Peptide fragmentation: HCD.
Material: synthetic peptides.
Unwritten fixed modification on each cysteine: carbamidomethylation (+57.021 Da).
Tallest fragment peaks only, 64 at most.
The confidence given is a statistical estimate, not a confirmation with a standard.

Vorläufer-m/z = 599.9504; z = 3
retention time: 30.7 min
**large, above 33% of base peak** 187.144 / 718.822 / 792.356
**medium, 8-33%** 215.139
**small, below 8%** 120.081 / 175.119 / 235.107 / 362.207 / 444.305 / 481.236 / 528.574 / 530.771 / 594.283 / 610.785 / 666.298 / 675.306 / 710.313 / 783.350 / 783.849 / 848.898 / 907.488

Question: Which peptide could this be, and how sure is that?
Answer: TLFSECVNQCDIRR (confidence 0.99)

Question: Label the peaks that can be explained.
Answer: {"immonium F": 120.081, "y1": 175.119, "a2": 187.144, "b2": 215.139, "int. FS": 235.107, "b3": 362.207, "y3": 444.305, "y7^2": 481.236, "y12^3": 528.574, "y8^2": 530.771, "y9^2": 610.785, "y10-18^2": 666.298, "y10^2": 675.306, "y11-17^2": 710.313, "y11^2": 718.822, "y12-18^2": 783.350, "y12-17^2": 783.849, "y12^2": 792.356, "y13^2": 848.898}